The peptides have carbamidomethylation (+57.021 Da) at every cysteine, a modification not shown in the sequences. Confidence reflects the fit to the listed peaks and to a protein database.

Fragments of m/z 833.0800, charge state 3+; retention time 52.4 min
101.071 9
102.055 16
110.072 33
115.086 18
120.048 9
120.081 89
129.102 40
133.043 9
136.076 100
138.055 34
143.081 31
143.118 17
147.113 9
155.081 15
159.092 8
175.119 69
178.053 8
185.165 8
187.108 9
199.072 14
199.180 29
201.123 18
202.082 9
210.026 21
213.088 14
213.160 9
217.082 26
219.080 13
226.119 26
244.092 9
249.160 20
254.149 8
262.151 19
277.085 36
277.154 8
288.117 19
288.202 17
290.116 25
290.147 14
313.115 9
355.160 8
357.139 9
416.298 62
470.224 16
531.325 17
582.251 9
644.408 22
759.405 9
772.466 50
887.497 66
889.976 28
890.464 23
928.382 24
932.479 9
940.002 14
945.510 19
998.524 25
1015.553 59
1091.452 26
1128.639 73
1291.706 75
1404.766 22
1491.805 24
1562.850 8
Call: AAM[+15.9949]ENSVSEASLYLQDQLDKLR
Confidence: 99%
Theoretical neutral mass: 2496.2166 Da
Explained intensity: 63%
Bond coverage: 15 of 21
Protein: Glutamine-rich protein 2 (QRICH2, Q9H0J4)
Protein positions: 1155-1176
Taxon: Homo sapiens
Residues the ladder does not order: E4-V7, S8-E9, S11-L12
Matched peaks: 101.07: Q immonium, 102.06: E immonium, 115.09: a2, 136.08: Y immonium, 143.08: b2, 175.12: y1, 187.11: int. SV, 199.07: int. SE-H2O, 201.12: int. SL, 202.08: int. NS, 217.08: int. SE, 219.08: int. AM[+15.9949], 226.12: b3-CH4SO, 244.09: int. EN, 249.16: int. LY-CO, 277.09: int. M[+15.9949]E, 277.15: int. LY, 288.12: int. SEA, 288.20: y2, 290.12: b3, 355.16: b4-CH4SO, 416.30: y3, 531.33: y4, 644.41: y5, 772.47: y6, 887.50: y7, 889.98: y15^2, 998.52: y8-NH3, 1015.55: y8, 1128.64: y9, 1291.71: y10, 1491.81: y12, 1562.85: y13

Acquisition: Material from Homo sapiens was analysed. Sample details: material: ejaculated spermatozoa. The peptides result from digestion with trypsin. Fragmentation used: HCD.